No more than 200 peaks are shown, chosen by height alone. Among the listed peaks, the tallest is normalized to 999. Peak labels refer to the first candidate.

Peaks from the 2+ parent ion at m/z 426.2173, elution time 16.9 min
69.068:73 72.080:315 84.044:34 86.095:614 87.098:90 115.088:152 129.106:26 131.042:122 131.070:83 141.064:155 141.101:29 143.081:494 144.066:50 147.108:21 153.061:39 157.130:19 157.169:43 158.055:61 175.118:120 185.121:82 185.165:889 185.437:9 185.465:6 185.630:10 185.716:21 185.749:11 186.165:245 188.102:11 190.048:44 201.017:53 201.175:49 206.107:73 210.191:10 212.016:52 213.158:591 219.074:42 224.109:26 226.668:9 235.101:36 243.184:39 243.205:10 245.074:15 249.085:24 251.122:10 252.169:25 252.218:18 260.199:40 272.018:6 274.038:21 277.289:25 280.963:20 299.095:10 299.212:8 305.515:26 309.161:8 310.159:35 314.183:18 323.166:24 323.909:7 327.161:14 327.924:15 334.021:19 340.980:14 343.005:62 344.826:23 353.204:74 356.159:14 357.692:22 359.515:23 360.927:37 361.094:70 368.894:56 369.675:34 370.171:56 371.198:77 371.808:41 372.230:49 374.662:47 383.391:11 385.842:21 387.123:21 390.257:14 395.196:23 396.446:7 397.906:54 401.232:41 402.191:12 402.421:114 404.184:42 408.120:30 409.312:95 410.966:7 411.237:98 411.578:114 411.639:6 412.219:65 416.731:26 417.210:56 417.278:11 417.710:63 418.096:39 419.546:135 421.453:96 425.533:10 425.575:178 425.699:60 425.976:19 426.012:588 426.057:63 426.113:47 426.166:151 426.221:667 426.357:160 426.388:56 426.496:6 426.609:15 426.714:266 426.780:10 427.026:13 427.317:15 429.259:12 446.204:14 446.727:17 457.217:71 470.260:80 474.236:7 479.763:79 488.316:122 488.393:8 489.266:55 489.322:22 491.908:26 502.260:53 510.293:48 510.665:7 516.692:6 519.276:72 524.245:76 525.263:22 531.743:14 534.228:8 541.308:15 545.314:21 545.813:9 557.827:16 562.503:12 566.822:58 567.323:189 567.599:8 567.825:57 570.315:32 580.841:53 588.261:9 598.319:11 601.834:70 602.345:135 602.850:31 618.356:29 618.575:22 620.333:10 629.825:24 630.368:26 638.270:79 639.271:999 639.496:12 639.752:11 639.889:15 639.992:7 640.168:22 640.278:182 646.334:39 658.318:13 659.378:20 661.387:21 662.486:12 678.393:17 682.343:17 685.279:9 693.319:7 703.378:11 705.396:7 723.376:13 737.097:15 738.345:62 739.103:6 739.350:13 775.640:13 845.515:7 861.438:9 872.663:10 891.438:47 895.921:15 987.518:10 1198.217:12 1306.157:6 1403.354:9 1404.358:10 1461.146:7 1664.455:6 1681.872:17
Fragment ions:
| m/z | ion |
|---|---|
| 639.271 | y5 |
| 185.165 | a2 |
| 86.095 | imm(L/I) |
| 213.158 | b2 |
| 72.080 | imm(V) |
| 175.118 | y1 |
| 87.098 | imm(L/I) 13C |
| 524.245 | y4 |
| 417.710 | precursor-NH3++ |
| 738.345 | y6 |
| 417.210 | precursor-H2O++ |
| 369.675 | y6++ |
| 84.044 | imm(E-H2O) |
| 395.196 | y3 |
| 245.074 | internal-DE |
| 739.350 | y6 13C |
Best candidate: LVDEGYR
Match probability: 85%
Not ruled out: something unlisted [15%]
Molecular formula: C37H58N10O13 | Theoretical neutral mass: 850.4185 Da | Precursor error: +1.8 ppm | Explained intensity: 31% | Cleavages seen: 5 of 6 | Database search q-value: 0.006 | Source protein: Acid phosphatase 1 (L484_015858, W9QWY6)

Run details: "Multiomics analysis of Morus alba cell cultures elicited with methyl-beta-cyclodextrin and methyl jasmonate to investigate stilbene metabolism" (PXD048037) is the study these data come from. The sample comes from Morus alba. Sample details: material: suspension culture cells; extract: total protein, phenol extraction, tryptic digest. enzyme=trypsin. Spectra from 6550 iFunnel Q-TOF LC/MS, fragmentation method CID.